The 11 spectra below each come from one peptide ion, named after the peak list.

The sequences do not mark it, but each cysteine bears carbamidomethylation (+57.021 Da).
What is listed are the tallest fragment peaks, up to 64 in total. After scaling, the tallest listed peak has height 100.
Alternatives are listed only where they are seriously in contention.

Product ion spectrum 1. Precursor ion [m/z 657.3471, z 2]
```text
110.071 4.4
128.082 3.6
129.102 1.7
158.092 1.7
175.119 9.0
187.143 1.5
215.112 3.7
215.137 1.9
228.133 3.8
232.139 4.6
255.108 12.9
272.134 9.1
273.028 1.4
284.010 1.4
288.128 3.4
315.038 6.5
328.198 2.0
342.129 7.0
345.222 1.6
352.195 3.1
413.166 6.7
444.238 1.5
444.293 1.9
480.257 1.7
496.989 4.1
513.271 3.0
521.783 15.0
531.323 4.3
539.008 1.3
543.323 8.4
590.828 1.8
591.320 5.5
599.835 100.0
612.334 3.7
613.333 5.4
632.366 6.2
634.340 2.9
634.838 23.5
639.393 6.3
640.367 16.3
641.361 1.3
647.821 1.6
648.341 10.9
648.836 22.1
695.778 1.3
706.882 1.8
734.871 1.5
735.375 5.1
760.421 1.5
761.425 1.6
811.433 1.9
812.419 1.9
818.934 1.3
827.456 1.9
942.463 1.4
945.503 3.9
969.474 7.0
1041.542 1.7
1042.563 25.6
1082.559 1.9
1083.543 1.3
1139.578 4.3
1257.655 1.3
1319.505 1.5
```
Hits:
1. DRPGQQTSVIGR | 99%
Assignments: [(599.835, "y11++"), (1042.563, "y10"), (648.836, "p-NH3++"), (521.783, "y10++"), (255.108, "b2-NH3"), (648.341, "p-H2O++"), (272.134, "b2"), (175.119, "y1"), (969.474, "b9"), (632.366, "y6"), (591.320, "y11-NH3++"), (232.139, "y2"), (531.323, "y5"), (1139.578, "b11"), (945.503, "y9"), (215.112, "y2-NH3"), (513.271, "y10-NH3++"), (328.198, "y3-NH3"), (1082.559, "b10"), (444.293, "y4"), (590.828, "y11-H2O++"), (158.092, "y1-NH3"), (345.222, "y3"), (760.421, "y7")]

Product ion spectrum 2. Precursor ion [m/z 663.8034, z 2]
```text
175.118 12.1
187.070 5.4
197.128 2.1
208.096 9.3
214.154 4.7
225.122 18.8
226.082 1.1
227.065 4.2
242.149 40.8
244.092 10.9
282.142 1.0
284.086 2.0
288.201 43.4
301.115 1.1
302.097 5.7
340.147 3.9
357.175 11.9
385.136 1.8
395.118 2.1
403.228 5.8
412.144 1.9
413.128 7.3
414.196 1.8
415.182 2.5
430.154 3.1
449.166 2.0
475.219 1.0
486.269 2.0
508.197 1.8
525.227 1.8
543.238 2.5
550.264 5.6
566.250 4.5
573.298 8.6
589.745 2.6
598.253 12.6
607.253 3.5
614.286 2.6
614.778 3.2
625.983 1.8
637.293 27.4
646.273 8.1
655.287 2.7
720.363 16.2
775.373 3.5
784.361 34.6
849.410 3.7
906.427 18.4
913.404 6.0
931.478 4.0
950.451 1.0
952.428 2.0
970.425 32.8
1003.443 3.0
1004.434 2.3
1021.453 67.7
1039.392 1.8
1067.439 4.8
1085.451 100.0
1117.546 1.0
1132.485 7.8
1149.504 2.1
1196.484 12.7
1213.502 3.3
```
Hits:
1. LQDGEFSM(+15.99)DLR | 99%
Assignments: [(1085.451, "y9"), (1021.453, "y9-CH4SO"), (288.201, "y2"), (242.149, "b2"), (784.361, "y6"), (970.425, "y8"), (637.293, "y5"), (225.122, "b2-NH3"), (906.427, "y8-CH4SO"), (720.363, "y6-CH4SO"), (1196.484, "y10-NH3"), (598.253, "y10-H2O++"), (175.118, "y1"), (357.175, "b3"), (244.092, "internal QD"), (573.298, "y5-CH4SO"), (913.404, "y7"), (403.228, "y3"), (302.097, "internal DGE"), (550.264, "y4"), (187.070, "internal GE"), (1067.439, "y9-H2O"), (214.154, "a2"), (340.147, "b3-NH3"), (849.410, "y7-CH4SO"), (607.253, "y10++"), (1213.502, "y10"), (430.154, "internal QDGE"), (655.287, "p-NH3++"), (543.238, "b5"), (1149.504, "y10-CH4SO"), (284.086, "internal DGE-H2O"), (449.166, "internal DGEF"), (1039.392, "b9"), (414.196, "b4"), (525.227, "b5-H2O"), (301.115, "internal QDG")]

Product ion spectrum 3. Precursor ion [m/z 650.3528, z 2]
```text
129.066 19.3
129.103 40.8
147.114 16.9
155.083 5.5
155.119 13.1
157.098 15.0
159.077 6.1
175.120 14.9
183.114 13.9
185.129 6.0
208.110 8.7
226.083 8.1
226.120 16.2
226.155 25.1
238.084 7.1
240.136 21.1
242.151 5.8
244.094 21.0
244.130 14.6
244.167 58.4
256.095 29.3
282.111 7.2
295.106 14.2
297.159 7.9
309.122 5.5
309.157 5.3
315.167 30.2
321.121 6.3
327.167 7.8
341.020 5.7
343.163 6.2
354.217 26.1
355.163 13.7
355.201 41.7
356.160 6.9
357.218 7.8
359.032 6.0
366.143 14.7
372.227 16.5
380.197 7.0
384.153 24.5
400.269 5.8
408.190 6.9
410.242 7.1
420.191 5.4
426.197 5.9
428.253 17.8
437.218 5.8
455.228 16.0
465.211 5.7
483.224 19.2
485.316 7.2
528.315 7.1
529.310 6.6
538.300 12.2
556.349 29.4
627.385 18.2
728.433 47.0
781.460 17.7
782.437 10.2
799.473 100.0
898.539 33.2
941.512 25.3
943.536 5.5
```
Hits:
1. GAN(+0.98)GTVATAAIQPK | 99%
Assignments: [(799.473, "y8"), (244.167, "y2"), (728.433, "y7"), (355.201, "y3-NH3"), (129.103, "y1-H2O"), (898.539, "y9"), (315.167, "internal ATAA"), (556.349, "y5"), (354.217, "y3-H2O"), (226.155, "y2-H2O"), (384.153, "b5-H2O"), (244.094, "b3"), (129.066, "b2"), (483.224, "b6-H2O"), (627.385, "y6"), (781.460, "y8-H2O"), (147.114, "y1"), (372.227, "y3"), (226.120, "internal QP"), (244.130, "internal ATA"), (782.437, "y8-NH3"), (226.083, "b3-H2O"), (357.218, "internal TAAI"), (485.316, "y4"), (410.242, "internal AIQP"), (159.077, "internal GT"), (185.129, "internal AI"), (242.151, "internal IQ")]

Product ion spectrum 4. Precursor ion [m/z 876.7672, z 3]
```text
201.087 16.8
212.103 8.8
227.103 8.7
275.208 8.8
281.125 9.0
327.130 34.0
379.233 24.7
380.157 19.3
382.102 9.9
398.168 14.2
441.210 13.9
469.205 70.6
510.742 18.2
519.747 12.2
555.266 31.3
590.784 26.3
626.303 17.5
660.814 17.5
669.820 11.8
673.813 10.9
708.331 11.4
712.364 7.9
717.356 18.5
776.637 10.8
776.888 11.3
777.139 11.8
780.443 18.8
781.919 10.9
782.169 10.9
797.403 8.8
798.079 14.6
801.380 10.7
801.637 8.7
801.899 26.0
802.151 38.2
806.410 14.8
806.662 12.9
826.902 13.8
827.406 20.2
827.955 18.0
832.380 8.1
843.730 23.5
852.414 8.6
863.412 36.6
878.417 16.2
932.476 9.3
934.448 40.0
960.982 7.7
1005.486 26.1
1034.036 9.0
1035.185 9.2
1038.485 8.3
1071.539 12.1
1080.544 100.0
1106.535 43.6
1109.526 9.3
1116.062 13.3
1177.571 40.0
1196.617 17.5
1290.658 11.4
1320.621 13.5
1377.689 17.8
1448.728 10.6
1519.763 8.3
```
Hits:
1. PGGDAAPAATGTAAAASLATAAGSEDAEKK | 99%
Assignments: [(1080.544, "y24++"), (469.205, "b6"), (1106.535, "y11"), (1177.571, "y12"), (934.448, "y9"), (863.412, "y8"), (327.130, "b4"), (1005.486, "y10"), (380.157, "b5-H2O"), (1377.689, "y14"), (201.087, "internal AE"), (398.168, "b5"), (441.210, "a6"), (1320.621, "b17-H2O"), (1116.062, "y25++"), (1071.539, "y24-H2O++"), (708.331, "b9"), (1290.658, "y13"), (1448.728, "y15"), (1109.526, "b14"), (212.103, "b3"), (275.208, "y2"), (1038.485, "b13"), (1519.763, "y16"), (960.982, "y21++")]

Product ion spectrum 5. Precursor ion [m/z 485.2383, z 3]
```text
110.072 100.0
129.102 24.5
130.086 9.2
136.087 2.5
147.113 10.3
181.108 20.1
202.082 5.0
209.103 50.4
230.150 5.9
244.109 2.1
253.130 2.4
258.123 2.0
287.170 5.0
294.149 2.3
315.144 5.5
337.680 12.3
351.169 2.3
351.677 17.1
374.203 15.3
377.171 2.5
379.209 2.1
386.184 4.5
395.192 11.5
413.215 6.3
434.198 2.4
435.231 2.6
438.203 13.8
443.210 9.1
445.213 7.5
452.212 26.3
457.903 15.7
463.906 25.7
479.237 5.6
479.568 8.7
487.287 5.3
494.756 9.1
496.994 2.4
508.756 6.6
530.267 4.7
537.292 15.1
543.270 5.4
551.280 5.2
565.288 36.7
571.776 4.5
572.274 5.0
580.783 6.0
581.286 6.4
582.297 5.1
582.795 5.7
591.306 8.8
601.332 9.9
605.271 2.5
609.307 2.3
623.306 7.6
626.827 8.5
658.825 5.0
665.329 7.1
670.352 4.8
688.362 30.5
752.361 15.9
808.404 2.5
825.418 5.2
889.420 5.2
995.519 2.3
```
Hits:
1. HAWGLHSNISGM(+15.99)K | 99%
Assignments: [(110.072, "Imm-H"), (209.103, "b2"), (565.288, "b5"), (688.362, "y7-CH4SO"), (463.906, "p-CH4SO+++"), (129.102, "y1-H2O"), (181.108, "a2"), (351.677, "b6++"), (752.361, "y7"), (374.203, "y4-CH4SO"), (537.292, "a5"), (438.203, "y4"), (395.192, "b7++"), (147.113, "y1"), (601.332, "y6-CH4SO"), (130.086, "y1-NH3"), (443.210, "b8-H2O++"), (591.306, "y11-CH4SO++"), (479.568, "p-H2O+++ isotope"), (626.827, "y12-CH4SO++"), (623.306, "y11++"), (445.213, "y8++"), (665.329, "y6"), (508.756, "b9++"), (581.286, "b11++ isotope"), (413.215, "y8-CH4SO++"), (580.783, "b11++"), (230.150, "y2-CH4SO"), (479.237, "p-H2O+++"), (315.144, "internal AWG"), (543.270, "b10-H2O++"), (487.287, "y5-CH4SO"), (825.418, "y8-CH4SO"), (551.280, "y5"), (889.420, "y8"), (572.274, "b11-NH3++"), (658.825, "y12++"), (202.082, "internal SN"), (287.170, "y3-CH4SO"), (530.267, "y10++"), (571.776, "b11-H2O++"), (386.184, "b7-H2O++"), (377.171, "b3-H2O"), (434.198, "b4-H2O"), (294.149, "y2"), (351.169, "y3"), (244.109, "internal WG"), (258.123, "internal AW")]

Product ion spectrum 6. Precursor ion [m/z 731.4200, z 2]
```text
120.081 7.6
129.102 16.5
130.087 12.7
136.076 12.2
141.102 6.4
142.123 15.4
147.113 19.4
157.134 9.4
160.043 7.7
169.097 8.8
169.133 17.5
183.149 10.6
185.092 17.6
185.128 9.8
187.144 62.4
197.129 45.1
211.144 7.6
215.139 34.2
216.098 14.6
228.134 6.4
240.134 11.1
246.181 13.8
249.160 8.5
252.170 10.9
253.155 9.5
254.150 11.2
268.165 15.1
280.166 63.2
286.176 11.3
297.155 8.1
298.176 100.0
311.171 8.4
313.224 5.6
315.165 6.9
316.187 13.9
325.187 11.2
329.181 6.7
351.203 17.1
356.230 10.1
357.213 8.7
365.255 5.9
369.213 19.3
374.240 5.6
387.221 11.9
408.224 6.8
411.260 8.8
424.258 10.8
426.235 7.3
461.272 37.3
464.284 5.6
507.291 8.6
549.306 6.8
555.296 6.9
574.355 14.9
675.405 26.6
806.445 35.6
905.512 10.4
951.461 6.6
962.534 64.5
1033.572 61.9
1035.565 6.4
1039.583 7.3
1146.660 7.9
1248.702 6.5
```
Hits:
1. ITTIAGVMTLSQVK | 99%
Assignments: [(298.176, "b3-H2O"), (962.534, "y9"), (187.144, "a2"), (1033.572, "y10"), (197.129, "b2-H2O"), (461.272, "y4"), (806.445, "y7"), (215.139, "b2"), (675.405, "y6"), (147.113, "y1"), (129.102, "y1-H2O"), (268.165, "internal TIA-H2O"), (574.355, "y5"), (216.098, "internal SQ"), (316.187, "b3"), (246.181, "y2"), (130.087, "y1-NH3"), (387.221, "internal TTIA"), (286.176, "internal TIA"), (905.512, "y8"), (356.230, "y3-H2O"), (185.128, "internal IA"), (157.134, "internal IA-CO"), (411.260, "b4-H2O"), (357.213, "y3-NH3"), (311.171, "internal LSQ-H2O"), (297.155, "internal SQV-H2O"), (1146.660, "y11"), (315.165, "internal SQV"), (329.181, "internal LSQ"), (228.134, "internal QV"), (374.240, "y3")]

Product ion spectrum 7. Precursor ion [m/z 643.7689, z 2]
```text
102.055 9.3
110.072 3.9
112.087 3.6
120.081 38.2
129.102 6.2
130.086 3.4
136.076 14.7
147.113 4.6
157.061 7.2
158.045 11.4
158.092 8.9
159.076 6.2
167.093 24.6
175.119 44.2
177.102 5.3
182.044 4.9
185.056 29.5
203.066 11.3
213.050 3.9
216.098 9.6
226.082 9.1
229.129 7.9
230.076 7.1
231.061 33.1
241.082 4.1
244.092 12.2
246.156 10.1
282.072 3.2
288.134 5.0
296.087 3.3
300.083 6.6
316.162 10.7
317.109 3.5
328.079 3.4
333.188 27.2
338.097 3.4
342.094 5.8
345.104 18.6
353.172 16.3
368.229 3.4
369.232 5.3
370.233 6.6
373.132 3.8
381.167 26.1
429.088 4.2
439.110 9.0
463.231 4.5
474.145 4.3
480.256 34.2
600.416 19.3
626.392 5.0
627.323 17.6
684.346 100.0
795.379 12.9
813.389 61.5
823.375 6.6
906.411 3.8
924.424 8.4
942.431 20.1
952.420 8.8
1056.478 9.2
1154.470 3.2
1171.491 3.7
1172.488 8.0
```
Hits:
1. N(+0.98)DNEEGFFSAR | 95%
Assignments: [(684.346, "y6"), (813.389, "y7"), (175.119, "y1"), (120.081, "Imm-F"), (480.256, "y4"), (231.061, "b2"), (333.188, "y3"), (942.431, "y8"), (345.104, "b3"), (627.323, "y5"), (795.379, "y7-H2O"), (244.092, "internal NE"), (203.066, "a2"), (316.162, "y3-NH3"), (246.156, "y2"), (216.098, "internal NE-CO"), (102.055, "Imm-E"), (1056.478, "y9"), (226.082, "internal NE-H2O"), (158.092, "y1-NH3"), (924.424, "y8-H2O"), (229.129, "y2-NH3"), (230.076, "internal DN"), (159.076, "internal SA"), (463.231, "y4-NH3"), (474.145, "b4"), (213.050, "b2-H2O"), (1171.491, "y10"), (112.087, "Imm-R-NH3"), (317.109, "a3"), (328.079, "b3-NH3"), (1154.470, "y10-NH3")]

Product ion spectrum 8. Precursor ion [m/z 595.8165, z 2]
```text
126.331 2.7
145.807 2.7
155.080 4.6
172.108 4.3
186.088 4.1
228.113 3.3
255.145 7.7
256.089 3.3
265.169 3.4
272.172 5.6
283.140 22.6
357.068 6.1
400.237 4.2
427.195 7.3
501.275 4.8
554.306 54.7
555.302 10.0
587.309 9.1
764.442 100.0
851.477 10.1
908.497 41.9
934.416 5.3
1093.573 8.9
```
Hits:
1. PGQGSPLPGQPR | 99%
Assignments: [(764.442, "y7"), (554.306, "y5"), (908.497, "y9"), (283.140, "b3"), (851.477, "y8"), (587.309, "p-NH3++"), (1093.573, "y11"), (255.145, "a3"), (427.195, "b5"), (272.172, "y2"), (155.080, "b2"), (186.088, "internal GQ")]

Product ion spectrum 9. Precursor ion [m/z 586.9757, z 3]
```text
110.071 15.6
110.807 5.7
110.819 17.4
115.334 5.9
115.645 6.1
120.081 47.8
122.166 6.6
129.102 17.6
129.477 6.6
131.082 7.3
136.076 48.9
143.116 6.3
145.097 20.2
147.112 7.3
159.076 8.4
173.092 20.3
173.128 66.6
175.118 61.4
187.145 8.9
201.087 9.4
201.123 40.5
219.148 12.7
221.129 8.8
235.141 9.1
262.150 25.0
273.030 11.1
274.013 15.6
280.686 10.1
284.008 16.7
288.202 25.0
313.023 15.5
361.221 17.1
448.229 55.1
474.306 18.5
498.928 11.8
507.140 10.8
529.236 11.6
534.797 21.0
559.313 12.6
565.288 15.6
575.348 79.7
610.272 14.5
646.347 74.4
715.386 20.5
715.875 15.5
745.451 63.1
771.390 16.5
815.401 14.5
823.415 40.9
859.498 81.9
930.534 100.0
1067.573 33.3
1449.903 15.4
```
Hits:
1. ISETFNHANGLTLVSR | 99%
Assignments: [(930.534, "y9"), (859.498, "y8"), (575.348, "y5"), (173.128, "a2"), (745.451, "y7"), (175.118, "y1"), (120.081, "Imm-F"), (823.415, "y15++"), (201.123, "b2"), (262.150, "y2"), (715.386, "y13++"), (474.306, "y4"), (361.221, "y3"), (771.390, "y14-NH3++"), (110.071, "Imm-H")]

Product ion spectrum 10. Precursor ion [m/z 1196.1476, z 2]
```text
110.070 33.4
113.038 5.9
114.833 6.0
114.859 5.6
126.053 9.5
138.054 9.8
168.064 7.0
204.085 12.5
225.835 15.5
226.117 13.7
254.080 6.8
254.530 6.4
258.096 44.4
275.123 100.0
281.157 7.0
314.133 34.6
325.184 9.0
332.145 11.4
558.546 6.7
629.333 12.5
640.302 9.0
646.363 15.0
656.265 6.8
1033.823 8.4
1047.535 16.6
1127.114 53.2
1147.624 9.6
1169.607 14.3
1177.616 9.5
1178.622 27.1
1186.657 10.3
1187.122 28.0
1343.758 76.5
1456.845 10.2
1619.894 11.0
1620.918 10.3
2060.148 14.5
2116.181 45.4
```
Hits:
1. HHGPQTLYLPVTLSSIPVFQR via the M+1 peak | 90%
Assignments: [(275.123, "b2"), (1343.758, "y12"), (1127.114, "y20++"), (2116.181, "y19"), (314.133, "b3-H2O"), (110.070, "Imm-H"), (1187.122, "p-NH3++"), (1047.535, "b9"), (646.363, "y5"), (226.117, "internal PQ"), (629.333, "y5-NH3"), (332.145, "b3"), (1619.894, "y14"), (1186.657, "p-H2O++"), (1456.845, "y13"), (1147.624, "y10"), (640.302, "b6-H2O")]

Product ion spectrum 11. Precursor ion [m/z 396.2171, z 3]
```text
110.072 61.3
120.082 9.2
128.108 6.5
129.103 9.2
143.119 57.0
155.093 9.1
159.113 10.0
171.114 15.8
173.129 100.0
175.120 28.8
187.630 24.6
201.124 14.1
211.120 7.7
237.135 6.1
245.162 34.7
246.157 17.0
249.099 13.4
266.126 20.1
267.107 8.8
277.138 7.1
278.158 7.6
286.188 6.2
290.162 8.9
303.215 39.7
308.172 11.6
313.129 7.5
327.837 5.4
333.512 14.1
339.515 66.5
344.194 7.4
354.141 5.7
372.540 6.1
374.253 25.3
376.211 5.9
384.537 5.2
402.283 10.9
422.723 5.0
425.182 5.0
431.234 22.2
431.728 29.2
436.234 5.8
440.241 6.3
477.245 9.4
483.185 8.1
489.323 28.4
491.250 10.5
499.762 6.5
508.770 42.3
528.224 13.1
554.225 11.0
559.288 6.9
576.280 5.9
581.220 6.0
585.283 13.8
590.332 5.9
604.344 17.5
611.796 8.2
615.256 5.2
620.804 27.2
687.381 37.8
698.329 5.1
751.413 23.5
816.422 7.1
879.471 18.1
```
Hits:
1. AVHQFDSVKR | 99%
Assignments: [(339.515, "y8+++"), (110.072, "Imm-H"), (143.119, "a2"), (508.770, "y8++"), (303.215, "y2"), (245.162, "y4++"), (431.728, "y7-NH3++"), (175.120, "y1"), (751.413, "y6"), (431.234, "y7-H2O++"), (266.126, "internal HQ"), (879.471, "y7"), (604.344, "y5"), (171.114, "b2"), (528.224, "internal HQFD"), (308.172, "b3"), (402.283, "y3"), (120.082, "Imm-F"), (290.162, "b3-H2O"), (499.762, "y8-H2O++"), (440.241, "y7++"), (286.188, "y2-NH3"), (237.135, "internal VH"), (372.540, "y9+++"), (376.211, "y6++"), (436.234, "b4"), (698.329, "b6")]

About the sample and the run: Species: Homo sapiens. Tandem mass spectra were obtained by HCD.